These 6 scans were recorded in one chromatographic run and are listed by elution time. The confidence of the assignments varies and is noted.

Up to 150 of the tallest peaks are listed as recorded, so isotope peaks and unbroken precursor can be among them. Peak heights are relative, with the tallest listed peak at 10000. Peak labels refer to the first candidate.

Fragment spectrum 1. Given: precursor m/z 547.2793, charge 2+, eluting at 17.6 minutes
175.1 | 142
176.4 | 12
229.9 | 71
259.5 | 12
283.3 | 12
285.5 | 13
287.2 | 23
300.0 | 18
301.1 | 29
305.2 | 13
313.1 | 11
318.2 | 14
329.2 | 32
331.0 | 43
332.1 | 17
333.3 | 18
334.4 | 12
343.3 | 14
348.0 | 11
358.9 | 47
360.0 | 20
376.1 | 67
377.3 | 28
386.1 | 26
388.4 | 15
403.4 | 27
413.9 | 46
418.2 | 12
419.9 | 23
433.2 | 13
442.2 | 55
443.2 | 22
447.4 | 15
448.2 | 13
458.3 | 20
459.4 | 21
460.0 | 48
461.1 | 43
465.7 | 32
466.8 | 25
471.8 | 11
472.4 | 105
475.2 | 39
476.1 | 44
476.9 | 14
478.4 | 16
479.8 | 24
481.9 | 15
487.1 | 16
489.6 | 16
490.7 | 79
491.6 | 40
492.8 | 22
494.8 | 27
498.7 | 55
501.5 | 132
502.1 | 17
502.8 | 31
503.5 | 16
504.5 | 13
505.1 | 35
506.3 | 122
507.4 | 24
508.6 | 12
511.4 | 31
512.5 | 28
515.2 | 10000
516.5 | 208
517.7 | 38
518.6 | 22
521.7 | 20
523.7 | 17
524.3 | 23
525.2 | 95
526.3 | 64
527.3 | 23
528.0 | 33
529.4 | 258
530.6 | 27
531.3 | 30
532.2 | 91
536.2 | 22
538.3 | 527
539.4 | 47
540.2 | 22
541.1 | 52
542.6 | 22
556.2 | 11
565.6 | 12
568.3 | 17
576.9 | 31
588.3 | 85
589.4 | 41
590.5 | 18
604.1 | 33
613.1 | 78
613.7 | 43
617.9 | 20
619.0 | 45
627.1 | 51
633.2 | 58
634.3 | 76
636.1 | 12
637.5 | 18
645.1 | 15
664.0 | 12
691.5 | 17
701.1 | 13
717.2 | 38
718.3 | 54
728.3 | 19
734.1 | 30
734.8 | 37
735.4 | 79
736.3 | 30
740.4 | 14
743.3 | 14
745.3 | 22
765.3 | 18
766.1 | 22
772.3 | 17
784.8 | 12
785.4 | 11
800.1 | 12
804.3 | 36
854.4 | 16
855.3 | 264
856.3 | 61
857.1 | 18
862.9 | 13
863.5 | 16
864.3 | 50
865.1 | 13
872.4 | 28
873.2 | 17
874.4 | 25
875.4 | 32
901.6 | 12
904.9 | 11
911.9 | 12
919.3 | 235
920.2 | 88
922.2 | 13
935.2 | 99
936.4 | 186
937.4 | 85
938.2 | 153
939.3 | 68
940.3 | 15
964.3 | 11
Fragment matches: 919.3 -> b6; 538.3 -> precursor-18^2; 920.2 -> b6 iso1
Peptide call: [+229.1629]-EMQVSDR, weak; or [+229.1629]-EAASEMAR, very weak
More than one peptide fits the precursor and some of the fragments.

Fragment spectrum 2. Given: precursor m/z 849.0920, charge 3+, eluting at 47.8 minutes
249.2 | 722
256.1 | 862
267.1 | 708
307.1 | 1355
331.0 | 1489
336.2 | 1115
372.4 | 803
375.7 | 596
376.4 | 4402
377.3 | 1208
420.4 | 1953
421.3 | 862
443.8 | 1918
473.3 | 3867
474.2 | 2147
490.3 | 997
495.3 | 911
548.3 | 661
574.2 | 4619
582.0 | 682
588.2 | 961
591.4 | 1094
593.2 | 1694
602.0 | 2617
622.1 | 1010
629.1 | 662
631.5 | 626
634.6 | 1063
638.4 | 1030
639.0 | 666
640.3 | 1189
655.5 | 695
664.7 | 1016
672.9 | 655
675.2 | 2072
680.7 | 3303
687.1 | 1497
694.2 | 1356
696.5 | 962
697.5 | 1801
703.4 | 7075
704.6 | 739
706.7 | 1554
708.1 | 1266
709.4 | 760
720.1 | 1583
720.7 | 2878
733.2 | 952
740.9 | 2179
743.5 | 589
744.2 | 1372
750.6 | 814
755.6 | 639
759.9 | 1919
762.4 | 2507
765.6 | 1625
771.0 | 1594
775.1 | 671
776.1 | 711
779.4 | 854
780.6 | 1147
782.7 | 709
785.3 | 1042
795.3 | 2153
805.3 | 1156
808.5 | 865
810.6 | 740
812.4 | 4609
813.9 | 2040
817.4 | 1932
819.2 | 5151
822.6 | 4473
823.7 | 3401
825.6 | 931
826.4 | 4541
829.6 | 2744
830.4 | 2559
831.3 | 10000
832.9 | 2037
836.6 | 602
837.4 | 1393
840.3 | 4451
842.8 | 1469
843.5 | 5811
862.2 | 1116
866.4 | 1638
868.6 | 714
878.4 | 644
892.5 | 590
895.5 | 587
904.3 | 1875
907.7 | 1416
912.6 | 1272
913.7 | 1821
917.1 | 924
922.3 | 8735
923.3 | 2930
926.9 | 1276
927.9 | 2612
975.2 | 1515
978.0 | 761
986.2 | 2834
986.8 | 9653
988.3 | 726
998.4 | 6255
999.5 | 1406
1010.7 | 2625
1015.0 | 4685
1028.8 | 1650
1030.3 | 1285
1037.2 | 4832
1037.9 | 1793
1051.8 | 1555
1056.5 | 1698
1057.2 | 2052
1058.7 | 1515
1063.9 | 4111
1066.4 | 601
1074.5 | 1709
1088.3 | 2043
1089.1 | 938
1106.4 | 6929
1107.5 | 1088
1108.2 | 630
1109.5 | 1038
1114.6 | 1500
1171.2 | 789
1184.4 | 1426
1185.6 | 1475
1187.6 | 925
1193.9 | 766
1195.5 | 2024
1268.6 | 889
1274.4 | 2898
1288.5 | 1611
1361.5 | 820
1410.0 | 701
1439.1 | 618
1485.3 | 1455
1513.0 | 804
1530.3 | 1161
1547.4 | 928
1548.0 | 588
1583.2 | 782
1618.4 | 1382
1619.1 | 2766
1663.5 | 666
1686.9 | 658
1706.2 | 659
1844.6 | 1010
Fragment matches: 376.4 -> y1 +K[+229.1629]; 473.3 -> y2 +P; 703.4 -> y4 +ET; 840.3 -> y5 +H; 998.4 -> y7 +AS; 1184.4 -> y9 +SV; 812.4 -> y14^2; 892.5 -> y15^2 +C[+57.0215]; 675.2 -> b4; 762.4 -> b5 +S; 1106.4 -> b8 +C[+57.0215]PS; 1274.4 -> b10 +PA; 1361.5 -> b11 +S; 1037.2 -> b18^2; 904.3 -> b6-18; 1088.3 -> b8-18; 574.2 -> y3 or b3; 922.3 -> b6 or b16^2; 986.8 -> y17^2 or b17^2; 377.3 -> y1 iso1; 999.5 -> y7 iso1; 1089.1 -> b8-18 iso1; 1107.5 -> b8 iso1
Peptide call: [+229.1629]-SQETSC[+57.0215]PSPASSVASHETPK[+229.1629], very strong

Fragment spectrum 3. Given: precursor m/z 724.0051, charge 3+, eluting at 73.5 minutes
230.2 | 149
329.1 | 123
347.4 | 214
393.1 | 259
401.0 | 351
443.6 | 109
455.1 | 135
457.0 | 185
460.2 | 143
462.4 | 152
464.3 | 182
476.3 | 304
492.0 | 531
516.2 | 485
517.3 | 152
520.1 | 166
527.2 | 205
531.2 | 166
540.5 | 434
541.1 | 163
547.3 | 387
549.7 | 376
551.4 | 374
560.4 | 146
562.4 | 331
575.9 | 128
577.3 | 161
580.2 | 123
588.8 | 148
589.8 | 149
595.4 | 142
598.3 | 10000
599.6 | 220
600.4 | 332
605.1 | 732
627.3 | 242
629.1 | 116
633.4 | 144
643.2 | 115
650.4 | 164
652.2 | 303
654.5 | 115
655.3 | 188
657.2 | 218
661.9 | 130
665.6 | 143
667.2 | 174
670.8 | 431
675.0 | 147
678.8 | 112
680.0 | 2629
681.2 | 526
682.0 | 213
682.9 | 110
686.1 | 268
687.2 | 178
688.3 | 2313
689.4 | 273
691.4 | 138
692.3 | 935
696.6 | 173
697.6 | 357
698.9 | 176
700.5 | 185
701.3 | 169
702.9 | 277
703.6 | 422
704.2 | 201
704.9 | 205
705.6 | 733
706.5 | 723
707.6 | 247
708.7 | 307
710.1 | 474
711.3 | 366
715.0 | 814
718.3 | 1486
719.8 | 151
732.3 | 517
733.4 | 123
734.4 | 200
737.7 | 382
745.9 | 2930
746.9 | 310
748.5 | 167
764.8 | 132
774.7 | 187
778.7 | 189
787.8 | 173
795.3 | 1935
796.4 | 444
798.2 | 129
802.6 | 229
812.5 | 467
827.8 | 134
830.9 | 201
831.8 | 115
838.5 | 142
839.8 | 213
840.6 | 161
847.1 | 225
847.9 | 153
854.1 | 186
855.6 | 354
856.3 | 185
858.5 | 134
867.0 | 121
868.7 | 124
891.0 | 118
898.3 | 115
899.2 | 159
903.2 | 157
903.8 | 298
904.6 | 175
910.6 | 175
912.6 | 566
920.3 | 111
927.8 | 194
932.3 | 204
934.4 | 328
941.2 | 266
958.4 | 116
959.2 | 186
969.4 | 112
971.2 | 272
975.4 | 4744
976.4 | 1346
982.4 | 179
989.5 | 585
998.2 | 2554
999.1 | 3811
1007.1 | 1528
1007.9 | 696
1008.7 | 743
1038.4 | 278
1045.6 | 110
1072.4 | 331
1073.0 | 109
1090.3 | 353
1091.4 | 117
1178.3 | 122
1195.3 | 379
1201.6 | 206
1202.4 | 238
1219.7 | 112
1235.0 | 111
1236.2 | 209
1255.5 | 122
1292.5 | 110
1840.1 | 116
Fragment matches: 547.3 -> y5; 732.3 -> y7 +GQ; 975.4 -> y9 +GW; 1090.3 -> y10 +D; 688.3 -> y12^2 +RE; 745.9 -> y13^2 +D; 551.4 -> b3 +[+229.1629]-SFS; 795.3 -> b5 +ED; 476.3 -> b6^2 +R; 1195.3 -> b8 +ED; 598.3 -> b8^2; 812.5 -> b12^2; 912.6 -> b14^2 +SL; 998.2 -> b16^2 +GD; 657.2 -> y6-18; 1072.4 -> y10-18; 934.4 -> b6-17; 680.0 -> b4 or y12-17^2; 718.3 -> precursor-18^3; 733.4 -> y7 iso1; 796.4 -> b5 iso1; 976.4 -> y9 iso1; 1091.4 -> y10 iso1
Peptide call: [+229.1629]-SFSEDREDGWGQSLGDR, very strong

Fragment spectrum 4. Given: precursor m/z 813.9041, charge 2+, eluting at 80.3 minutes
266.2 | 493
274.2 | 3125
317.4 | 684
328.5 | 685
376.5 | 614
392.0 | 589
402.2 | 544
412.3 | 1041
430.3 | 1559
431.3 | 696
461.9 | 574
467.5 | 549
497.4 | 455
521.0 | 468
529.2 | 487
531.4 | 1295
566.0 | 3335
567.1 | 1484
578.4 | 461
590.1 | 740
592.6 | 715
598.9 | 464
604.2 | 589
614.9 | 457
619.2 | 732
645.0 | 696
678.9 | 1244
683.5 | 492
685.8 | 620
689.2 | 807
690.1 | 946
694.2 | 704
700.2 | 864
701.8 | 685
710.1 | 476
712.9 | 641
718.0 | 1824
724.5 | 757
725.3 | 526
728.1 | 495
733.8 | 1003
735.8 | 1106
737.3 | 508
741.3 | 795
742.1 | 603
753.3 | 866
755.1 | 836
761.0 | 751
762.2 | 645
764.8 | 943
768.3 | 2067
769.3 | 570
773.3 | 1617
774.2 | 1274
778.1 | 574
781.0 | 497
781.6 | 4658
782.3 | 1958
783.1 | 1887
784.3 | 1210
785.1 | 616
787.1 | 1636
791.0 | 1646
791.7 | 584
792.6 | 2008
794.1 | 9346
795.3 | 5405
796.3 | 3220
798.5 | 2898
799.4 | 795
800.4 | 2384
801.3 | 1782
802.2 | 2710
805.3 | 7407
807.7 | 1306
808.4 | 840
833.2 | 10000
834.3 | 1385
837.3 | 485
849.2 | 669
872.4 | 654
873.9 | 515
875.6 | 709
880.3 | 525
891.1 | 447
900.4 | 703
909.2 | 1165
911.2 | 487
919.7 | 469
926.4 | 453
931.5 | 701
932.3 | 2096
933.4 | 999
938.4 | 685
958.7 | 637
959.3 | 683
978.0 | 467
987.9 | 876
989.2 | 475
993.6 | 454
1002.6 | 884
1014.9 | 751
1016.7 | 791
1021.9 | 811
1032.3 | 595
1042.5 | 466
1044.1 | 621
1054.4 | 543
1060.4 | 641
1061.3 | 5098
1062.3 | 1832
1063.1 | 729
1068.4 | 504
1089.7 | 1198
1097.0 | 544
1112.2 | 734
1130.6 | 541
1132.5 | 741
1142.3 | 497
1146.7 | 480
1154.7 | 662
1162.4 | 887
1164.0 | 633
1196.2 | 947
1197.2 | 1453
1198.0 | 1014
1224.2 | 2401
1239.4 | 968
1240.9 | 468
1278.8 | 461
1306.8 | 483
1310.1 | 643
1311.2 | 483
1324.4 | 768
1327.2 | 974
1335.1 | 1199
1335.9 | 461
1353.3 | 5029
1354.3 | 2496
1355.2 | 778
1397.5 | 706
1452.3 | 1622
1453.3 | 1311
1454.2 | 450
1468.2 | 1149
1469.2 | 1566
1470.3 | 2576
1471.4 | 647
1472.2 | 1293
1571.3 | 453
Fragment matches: 274.2 -> y2 +VR; 566.0 -> y4 +YE; 794.1 -> y6 +VE; 909.2 -> y7 +D; 1197.2 -> y9 +C[+57.0215]Q; 430.3 -> b2 +[+229.1629]-SL; 590.1 -> b3 +C[+57.0215]; 718.0 -> b4 +Q; 833.2 -> b5 +D; 932.3 -> b6 +V; 1061.3 -> b7 +E; 1224.2 -> b8 +Y; 1353.3 -> b9 +E; 1452.3 -> b10 +V; 700.2 -> b4-18; 402.2 -> a2; 690.1 -> a4; 567.1 -> y4 iso1; 795.3 -> y6 iso1; 834.3 -> b5 iso1; 933.4 -> b6 iso1; 1062.3 -> b7 iso1; 1354.3 -> b9 iso1; 1453.3 -> b10 iso1
Peptide call: [+229.1629]-SLC[+57.0215]QDVEYEVR, very strong

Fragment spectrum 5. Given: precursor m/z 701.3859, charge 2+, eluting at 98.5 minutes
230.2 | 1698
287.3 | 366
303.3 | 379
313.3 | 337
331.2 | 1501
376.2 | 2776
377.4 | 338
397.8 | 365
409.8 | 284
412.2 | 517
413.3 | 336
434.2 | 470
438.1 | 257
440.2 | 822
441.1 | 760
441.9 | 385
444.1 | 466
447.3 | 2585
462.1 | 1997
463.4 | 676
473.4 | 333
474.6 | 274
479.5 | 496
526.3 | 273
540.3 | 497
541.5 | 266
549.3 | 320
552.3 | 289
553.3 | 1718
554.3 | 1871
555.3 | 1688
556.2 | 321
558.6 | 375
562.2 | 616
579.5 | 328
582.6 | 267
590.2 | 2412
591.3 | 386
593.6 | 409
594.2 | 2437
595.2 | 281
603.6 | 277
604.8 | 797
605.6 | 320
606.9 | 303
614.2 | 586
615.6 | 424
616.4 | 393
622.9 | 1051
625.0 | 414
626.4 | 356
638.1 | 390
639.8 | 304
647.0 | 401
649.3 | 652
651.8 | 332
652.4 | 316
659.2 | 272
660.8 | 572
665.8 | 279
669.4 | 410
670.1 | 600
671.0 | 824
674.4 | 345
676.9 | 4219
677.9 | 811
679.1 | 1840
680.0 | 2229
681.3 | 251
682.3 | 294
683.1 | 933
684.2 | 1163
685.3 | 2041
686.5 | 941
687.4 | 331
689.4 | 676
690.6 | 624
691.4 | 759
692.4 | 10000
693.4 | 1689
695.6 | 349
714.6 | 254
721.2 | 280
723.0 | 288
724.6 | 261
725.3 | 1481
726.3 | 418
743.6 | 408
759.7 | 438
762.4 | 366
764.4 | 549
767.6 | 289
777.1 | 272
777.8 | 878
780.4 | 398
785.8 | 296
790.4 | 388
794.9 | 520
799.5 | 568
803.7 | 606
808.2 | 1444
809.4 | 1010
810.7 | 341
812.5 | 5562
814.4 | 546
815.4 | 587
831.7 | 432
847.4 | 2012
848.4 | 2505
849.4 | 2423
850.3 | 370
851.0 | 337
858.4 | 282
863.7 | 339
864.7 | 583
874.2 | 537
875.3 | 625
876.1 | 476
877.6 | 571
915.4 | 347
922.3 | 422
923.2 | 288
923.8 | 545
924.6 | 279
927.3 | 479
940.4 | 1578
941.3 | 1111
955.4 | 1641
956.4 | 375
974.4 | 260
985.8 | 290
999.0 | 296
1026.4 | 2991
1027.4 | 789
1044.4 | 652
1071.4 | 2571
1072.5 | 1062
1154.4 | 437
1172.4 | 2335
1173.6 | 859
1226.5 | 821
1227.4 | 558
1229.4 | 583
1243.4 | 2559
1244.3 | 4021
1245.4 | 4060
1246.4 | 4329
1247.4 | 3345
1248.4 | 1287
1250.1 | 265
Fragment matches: 376.2 -> y1 +K[+229.1629]; 447.3 -> y2 +A; 594.2 -> y3 +F; 725.3 -> y4 +M; 812.5 -> y5 +S; 940.4 -> y6 +Q; 1071.4 -> y7 +M; 331.2 -> b1 +[+229.1629]-T; 462.1 -> b2 +M; 590.2 -> b3 +Q; 808.2 -> b5 +SM; 955.4 -> b6 +F; 1026.4 -> b7 +A; 444.1 -> b2-18; 659.2 -> b4-18; 562.2 -> a3; 692.4 -> precursor-18^2; 591.3 -> b3 iso1; 595.2 -> y3 iso1; 726.3 -> y4 iso1; 941.3 -> y6 iso1; 956.4 -> b6 iso1; 1027.4 -> b7 iso1; 1072.5 -> y7 iso1
Peptide call: [+229.1629]-TMQSMFAK[+229.1629], very strong

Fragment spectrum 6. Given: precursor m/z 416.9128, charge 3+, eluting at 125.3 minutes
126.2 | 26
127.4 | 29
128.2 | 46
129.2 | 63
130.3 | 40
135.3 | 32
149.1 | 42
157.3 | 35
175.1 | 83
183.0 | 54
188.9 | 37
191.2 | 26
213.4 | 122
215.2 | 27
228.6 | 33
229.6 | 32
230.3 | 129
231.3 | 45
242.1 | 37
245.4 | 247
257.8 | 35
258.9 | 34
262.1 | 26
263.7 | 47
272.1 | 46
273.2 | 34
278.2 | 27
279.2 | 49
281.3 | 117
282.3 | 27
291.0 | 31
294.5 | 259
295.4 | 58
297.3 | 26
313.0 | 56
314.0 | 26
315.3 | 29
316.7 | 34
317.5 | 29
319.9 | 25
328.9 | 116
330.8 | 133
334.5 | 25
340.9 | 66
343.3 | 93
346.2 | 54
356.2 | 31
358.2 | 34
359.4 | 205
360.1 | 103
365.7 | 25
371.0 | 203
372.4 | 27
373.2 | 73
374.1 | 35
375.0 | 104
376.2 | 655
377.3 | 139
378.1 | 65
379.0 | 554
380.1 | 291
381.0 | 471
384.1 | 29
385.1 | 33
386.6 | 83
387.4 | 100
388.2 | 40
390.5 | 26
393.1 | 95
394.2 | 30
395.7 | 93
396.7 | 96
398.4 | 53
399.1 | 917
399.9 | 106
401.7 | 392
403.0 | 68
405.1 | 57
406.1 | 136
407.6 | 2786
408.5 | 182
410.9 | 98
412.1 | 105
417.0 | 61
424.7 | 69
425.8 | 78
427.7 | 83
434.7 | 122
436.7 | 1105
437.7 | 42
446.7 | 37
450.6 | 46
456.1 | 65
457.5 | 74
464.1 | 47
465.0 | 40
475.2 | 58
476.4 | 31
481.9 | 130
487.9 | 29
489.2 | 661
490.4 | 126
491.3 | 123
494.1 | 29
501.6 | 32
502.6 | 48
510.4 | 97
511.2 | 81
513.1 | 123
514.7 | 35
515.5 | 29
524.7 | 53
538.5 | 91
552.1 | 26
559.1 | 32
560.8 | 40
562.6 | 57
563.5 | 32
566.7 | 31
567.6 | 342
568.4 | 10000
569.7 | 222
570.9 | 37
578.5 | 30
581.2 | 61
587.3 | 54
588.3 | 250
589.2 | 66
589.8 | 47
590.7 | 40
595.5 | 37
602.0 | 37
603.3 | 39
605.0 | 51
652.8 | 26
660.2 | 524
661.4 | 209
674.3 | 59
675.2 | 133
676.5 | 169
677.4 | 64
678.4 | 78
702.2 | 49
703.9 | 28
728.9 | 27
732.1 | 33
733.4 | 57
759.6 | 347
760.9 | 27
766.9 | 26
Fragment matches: 376.2 -> y1 +K[+229.1629]; 436.7 -> b6^2; 371.0 -> b5-18^2; 377.3 -> y1 iso1
Peptide call: [+229.1629]-TEEAVNK[+229.1629], moderate

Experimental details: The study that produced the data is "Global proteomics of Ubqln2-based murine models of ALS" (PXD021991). Species listed for the study: Homo sapiens and Mus musculus. Experimental condition: material: hippocampus; tmt channels: Ubqln2 knockout and wild type littermates mixed; method: TMT10-plex SPS-MS3, Orbitrap Fusion; fraction: 8. Proteins were digested with trypsin. Spectra were acquired by CID fragmentation. Low-resolution MS/MS; allow 0.5 m/z on fragment masses.